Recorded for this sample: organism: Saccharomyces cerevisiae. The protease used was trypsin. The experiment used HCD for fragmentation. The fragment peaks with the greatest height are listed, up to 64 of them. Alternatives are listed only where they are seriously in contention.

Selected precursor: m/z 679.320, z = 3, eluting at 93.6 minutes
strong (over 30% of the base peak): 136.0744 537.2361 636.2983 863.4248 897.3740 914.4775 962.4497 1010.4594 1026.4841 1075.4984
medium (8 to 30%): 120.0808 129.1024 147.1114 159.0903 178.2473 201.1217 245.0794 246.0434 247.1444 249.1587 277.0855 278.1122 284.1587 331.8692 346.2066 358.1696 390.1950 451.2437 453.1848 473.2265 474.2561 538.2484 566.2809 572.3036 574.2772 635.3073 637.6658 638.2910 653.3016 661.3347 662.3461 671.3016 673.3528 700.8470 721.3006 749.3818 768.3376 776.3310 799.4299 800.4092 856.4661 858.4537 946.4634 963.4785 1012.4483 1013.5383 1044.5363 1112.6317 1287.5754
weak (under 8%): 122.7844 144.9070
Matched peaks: y_1 +K = 147.1114 | y_3 +EN = 390.1950 | y_4 +M(+15.99) = 537.2361 | y_5 +V = 636.2983 | y_6 +I = 749.3818 | y_7 +N = 863.4248 | y_8 +Y = 1026.4841 | b_4 = 453.1848 | b_5 +I = 566.2809 | b_6 +S = 653.3016 | b_7 +D = 768.3376 | b_8 +E = 897.3740 | b_9 +I = 1010.4594 | b_11 +YN = 1287.5754 | y_1-H2O = 129.1024 | y_5-CH4SO = 572.3036 | y_7-CH4SO = 799.4299 | b_6-H2O = 635.3073 | b_9-CH4SO = 946.4634 | IS internal = 201.1217 | M(+15.99)E internal = 277.0855 | YN internal = 278.1122 | immonium Y = 136.0744
Putative peptide: HAPM(+15.99)ISDEIYNIVM(+15.99)ENK 99%
Mods: oxidation on M4 and oxidation on M14
Molecular formula: C87H138N22O30S2
Intensity explained: 50%
Cleavages seen: 12 of 16
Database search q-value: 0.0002